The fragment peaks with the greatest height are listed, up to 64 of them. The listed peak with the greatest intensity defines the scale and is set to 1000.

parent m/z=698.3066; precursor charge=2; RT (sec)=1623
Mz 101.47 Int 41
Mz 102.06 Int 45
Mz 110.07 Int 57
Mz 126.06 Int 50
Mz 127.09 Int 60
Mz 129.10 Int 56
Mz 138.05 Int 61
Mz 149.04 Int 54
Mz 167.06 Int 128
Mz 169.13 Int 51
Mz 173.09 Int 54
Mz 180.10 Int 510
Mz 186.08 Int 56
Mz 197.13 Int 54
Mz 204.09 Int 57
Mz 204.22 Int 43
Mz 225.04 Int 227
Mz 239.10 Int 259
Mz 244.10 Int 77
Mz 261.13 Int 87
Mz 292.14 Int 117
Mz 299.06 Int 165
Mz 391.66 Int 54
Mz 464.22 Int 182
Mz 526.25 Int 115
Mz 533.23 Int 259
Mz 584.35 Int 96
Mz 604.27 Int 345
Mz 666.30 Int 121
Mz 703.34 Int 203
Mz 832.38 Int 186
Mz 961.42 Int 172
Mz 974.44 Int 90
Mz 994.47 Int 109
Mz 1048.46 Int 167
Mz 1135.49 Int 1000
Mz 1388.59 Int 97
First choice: IM[Oxidation]SSEEVAGGRED
Estimated probability: 0.99
Competing matches: none close
Elemental formula: C54H90N16O25S; Precursor error: +0.2 ppm; Backbone bonds with an ion: 7 of 12; Observed mass: 1394.599 Da; Order not shown by the fragments: I1-M2, G9-D13
Fragment ions:
- 102.06: imm. E
- 197.13: b2-64
- 261.13: b2
- 533.23: y5
- 604.27: y6
- 703.34: y7
- 832.38: y8
- 961.42: y9
- 1048.46: y10
- 1135.49: y11

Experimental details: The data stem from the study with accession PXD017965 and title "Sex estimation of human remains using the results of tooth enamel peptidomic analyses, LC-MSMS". The sample is from Homo sapiens. Recorded for this sample: material: tooth enamel (archaeological remains). The peptides were measured without protease digestion. The instrument used was Q Exactive.